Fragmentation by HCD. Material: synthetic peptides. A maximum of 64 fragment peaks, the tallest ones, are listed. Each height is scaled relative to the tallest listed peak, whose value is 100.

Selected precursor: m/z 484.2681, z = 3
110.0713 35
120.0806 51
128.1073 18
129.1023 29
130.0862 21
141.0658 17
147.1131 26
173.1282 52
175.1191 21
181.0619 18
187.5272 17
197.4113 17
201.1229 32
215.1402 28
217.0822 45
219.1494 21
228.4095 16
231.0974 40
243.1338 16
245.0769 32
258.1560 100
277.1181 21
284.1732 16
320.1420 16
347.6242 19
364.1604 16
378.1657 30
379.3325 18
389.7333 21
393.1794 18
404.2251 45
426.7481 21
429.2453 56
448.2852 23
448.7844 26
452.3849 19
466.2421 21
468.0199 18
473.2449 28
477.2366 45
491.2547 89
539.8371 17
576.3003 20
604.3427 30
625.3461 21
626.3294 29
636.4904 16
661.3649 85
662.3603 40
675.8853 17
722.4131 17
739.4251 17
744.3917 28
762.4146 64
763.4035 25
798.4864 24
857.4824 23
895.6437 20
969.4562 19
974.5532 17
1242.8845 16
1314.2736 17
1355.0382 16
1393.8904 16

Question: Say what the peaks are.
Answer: 175.1191 (y1 +R), 404.2251 (y3 +QT), 491.2547 (y4 +S), 604.3427 (y5 +L), 661.3649 (y6 +G), 762.4146 (y7 +T), 974.5532 (y9 +VL), 201.1229 (b2 +VT), 477.2366 (b4 +EF), 576.3003 (b5 +V), 258.1560 (y2-H2O), 473.2449 (y4-H2O), 744.3917 (y7-H2O), 857.4824 (y8-H2O), 429.2453 (y8-H2O^2+), 173.1282 (a2), 215.1402 (int. LT), 231.0974 (int. TE), 277.1181 (int. EF), 378.1657 (int. TEF), 120.0806 (imm. F)

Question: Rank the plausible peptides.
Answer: VTEFVLTGLSQTR
Confidence: 99%

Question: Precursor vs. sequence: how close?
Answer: Theoretical m/z 484.2682; mass error -0.2 ppm.

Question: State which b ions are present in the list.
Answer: b2, b4 and b5.

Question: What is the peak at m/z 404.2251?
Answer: The peak at m/z 404.2251 comes from y3, that is, the last 3 residues (QTR), charge 1+.